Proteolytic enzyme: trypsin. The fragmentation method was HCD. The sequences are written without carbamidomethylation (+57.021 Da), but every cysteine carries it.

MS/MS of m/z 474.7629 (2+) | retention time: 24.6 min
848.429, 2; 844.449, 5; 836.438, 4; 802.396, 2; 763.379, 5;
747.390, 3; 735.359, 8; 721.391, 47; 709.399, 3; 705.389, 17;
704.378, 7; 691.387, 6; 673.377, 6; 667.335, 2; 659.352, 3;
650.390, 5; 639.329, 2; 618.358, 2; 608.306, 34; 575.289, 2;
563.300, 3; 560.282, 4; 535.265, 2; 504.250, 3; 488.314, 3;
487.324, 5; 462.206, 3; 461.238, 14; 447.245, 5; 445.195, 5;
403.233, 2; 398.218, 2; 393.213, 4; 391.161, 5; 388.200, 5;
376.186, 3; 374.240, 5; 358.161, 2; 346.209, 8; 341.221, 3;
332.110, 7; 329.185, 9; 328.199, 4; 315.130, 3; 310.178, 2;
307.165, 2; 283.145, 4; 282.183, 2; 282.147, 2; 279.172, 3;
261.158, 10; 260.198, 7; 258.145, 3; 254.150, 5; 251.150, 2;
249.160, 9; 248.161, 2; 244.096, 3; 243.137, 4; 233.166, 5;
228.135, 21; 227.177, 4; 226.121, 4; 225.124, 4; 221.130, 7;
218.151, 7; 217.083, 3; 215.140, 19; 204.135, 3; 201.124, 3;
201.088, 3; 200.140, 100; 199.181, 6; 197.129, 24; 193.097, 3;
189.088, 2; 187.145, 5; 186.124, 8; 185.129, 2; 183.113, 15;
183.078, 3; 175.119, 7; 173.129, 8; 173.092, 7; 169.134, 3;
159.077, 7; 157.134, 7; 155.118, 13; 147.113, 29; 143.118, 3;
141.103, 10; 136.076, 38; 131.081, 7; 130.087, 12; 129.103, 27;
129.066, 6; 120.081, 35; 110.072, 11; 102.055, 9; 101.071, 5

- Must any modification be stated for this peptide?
  None.

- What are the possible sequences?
  NIIFDQAK - 99%

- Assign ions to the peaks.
  200.140 = a2; 721.391 = y6; 120.081 = Imm-F; 608.306 = y5; 147.113 = y1; 129.103 = y1-H2O; 228.135 = b2; 461.238 = y4; 130.087 = y1-NH3; 329.185 = y3-NH3; 346.209 = y3; 218.151 = y2; 391.161 = int(FDQ); 101.071 = Imm-Q; 328.199 = y3-H2O; 201.124 = y2-NH3; 376.186 = int(IFD); 341.221 = b3; 315.130 = int(DQA); 504.250 = int(IFDQ)

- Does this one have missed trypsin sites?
  No.

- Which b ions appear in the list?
  b2 and b3.

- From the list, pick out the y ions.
  y1, y2, y3, y4, y5 and y6.